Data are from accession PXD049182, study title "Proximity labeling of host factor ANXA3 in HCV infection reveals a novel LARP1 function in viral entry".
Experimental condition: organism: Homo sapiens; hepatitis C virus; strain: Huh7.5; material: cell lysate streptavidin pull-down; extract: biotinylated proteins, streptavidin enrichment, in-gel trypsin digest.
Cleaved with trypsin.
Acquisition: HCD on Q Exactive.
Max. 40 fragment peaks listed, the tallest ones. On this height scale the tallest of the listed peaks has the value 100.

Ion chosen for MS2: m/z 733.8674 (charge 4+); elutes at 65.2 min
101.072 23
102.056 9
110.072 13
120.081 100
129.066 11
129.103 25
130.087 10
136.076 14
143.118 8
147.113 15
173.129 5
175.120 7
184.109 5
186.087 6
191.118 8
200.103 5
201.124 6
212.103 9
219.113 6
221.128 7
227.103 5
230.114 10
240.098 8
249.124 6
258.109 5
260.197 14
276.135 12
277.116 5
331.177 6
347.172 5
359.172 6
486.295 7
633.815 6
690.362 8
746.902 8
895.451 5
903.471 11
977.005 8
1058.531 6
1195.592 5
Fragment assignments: 147.113 y1 +K, 260.197 y2 +I, 486.295 y4 +PE, 1058.531 y9, 1195.592 y10 +H, 633.815 y11 2+ +A, 690.362 y12 2+ +L, 746.902 y13 2+ +L, 903.471 y16 2+ +GQQ, 977.005 y17 2+ +F, 129.066 b2 +AG, 230.114 b3 +T, 129.103 y1-H2O, 130.087 y1-NH3, 212.103 b3-H2O, 359.172 b4-H2O, 101.072 a2, 186.087 internal GQ, 191.118 internal AF-CO, 200.103 internal QA, 219.113 internal AF, 221.128 internal TF-CO, 227.103 internal PE, 240.098 internal EQ-H2O, 249.124 internal TF, 258.109 internal EQ, 276.135 internal FQ, 347.172 internal FQA, 102.056 E immonium, 110.072 H immonium, 120.081 F immonium, 136.076 Y immonium
Peptide matches:
#1 AGTFQAFEQFGQQLLAHGH(+57.02)YASPEIK - very weak, 35%
#2 none of these - moderate, 65%
Measured neutral mass: 2931.440 Da